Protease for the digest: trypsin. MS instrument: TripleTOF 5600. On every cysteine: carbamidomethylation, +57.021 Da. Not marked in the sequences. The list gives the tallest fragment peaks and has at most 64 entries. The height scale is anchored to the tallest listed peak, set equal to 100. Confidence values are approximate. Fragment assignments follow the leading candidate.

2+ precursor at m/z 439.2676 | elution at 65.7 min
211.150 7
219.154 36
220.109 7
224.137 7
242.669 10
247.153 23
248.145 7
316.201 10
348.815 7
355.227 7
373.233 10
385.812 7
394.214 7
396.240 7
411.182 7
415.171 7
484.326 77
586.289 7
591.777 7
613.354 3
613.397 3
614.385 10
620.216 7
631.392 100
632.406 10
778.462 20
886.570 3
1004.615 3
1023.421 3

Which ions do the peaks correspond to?
631.392 y5+
484.326 y4+
778.462 y6+
242.669 y4++
316.201 y5++
394.214 b3+

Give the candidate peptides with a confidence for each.
1. VFFPLVR	85%